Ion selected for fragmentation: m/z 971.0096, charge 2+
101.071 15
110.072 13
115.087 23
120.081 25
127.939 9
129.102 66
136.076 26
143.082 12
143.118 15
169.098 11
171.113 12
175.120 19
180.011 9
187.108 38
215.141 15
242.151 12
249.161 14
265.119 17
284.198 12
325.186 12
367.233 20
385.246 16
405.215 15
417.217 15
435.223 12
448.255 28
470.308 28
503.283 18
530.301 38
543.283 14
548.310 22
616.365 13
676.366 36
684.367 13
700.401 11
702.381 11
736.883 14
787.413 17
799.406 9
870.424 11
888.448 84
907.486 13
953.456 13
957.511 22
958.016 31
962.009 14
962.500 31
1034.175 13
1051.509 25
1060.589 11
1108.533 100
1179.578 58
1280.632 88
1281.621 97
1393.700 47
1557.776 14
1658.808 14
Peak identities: y1 +R 175.120, y4 +TTA 448.255, y6 +LD 676.366, y8 +PD 888.448, y9 +Y 1051.509, y10 +G 1108.533, y11 +A 1179.578, y12 +T 1280.632, y13 +I 1393.700, b2 +GL 171.113, b3 +I 284.198, b4 +T 385.246, b5 +Y 548.310, b4-H2O 367.233, b5-H2O 530.301, a2 143.118, precursor-H2O++ 962.009, precursor-NH3++ 962.500, int. IT 215.141, int. TY 265.119, imm. Y 136.076
Suggested sequence: GLITYITAGYPDLDTTAR (confident, 99%)
Mods: none
Elemental formula: C87H137N21O29
Calculated monoisotopic mass: 1939.9891 Da
Error: +8.0 ppm
Share of listed intensity explained: 51%
Bonds covered: 12 of 17
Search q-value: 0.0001

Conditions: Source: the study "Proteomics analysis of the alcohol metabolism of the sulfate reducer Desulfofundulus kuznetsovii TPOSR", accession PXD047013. The biological material was derived from Desulfofundulus sp. TPOSR. Conditions of this sample: strain: TPOSR (DSM 110707); genome: GCF_011393055.1; material: cells; treatment: lactate (20 mM) as electron donor; time: mid-exponential phase. The sample was digested using trypsin. Instrument used: Orbitrap Exploris 480. Fragmentation used: HCD.